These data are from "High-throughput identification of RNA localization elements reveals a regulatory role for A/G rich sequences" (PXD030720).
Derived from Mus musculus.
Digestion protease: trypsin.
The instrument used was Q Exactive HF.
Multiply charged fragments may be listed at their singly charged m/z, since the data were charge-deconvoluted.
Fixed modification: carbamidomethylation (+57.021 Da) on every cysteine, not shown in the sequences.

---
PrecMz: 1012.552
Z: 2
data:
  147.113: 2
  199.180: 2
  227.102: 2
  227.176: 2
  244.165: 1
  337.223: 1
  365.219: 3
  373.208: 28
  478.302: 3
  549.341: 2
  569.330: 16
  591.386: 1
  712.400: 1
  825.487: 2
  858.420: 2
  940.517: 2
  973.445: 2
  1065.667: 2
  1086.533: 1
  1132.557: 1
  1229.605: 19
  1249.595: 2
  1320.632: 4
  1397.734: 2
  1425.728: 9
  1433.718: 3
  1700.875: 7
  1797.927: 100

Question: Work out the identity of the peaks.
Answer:
ion	m/z
y1 +K	147.113
y3 +PE	373.208
y5 +PV	569.330
y8 +SSD	858.420
y9 +D	973.445
y10 +L	1086.533
y11 +Y	1249.595
y12 +A	1320.632
y13 +L	1433.718
y16 +PGL	1700.875
y17 +P	1797.927
b2 +IL	227.176
b5 +PPG	478.302
b6 +L	591.386
a2	199.180
internal PE	227.102
internal LPPG	365.219
internal PPGLLA	549.341

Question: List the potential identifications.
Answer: ILPPGLLAYLDSSDPVPEK [99%]

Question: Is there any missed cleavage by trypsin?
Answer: No missed cleavages.

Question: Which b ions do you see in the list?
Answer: b2, b5 and b6.